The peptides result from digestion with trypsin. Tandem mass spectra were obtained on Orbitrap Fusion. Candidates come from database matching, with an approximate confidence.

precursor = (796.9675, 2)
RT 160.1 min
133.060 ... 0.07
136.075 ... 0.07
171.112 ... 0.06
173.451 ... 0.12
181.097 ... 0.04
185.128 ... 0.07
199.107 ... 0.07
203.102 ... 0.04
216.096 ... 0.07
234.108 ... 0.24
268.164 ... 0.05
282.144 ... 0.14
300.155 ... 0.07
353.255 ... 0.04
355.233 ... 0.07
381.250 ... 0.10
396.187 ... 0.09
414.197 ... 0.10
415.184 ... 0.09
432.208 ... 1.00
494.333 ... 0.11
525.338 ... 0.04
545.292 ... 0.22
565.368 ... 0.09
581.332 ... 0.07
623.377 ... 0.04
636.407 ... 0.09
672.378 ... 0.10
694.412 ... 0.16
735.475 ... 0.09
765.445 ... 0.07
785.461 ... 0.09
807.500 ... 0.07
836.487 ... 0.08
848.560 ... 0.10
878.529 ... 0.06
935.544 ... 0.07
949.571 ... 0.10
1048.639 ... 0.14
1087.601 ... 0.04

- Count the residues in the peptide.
  16 residues long.

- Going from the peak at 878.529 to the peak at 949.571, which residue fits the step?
  A residue mass of 71.037, that of alanine (A), matches the observed gap of 71.042.

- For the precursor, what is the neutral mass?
  1591.920 Da = 2 × (m/z − 1.00728).

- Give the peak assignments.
  133.060: y1 +N; 234.108: y2 +T; 432.208: y4 +PT; 545.292: y5 +I; 185.128: b2 +IA; 581.332: b6; 694.412: b7 +L; 807.500: b8 +I; 878.529: b9 +A; 949.571: b10 +A; 1048.639: b11 +V; 216.096: y2-18; 414.197: y4-18; 415.184: y4-17; 171.112: int. IG; 181.097: int. PT-18; 199.107: int. PT; 203.102: int. TT; 268.164: int. PIG; 282.144: int. PTT-18; 300.155: int. PTT; 355.233: int. GLIA; 381.250: int. PIGL; 494.333: int. PIGLI; 565.368: int. PIGLIA

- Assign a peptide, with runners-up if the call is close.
  - IAEPIGLIAAVIPTTN (99%)

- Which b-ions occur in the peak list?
  b2, b6, b7, b8, b9, b10 and b11.

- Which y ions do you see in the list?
  y1, y2, y4 and y5.

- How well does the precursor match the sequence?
  +1.2 ppm, based on a calculated m/z of 796.9665.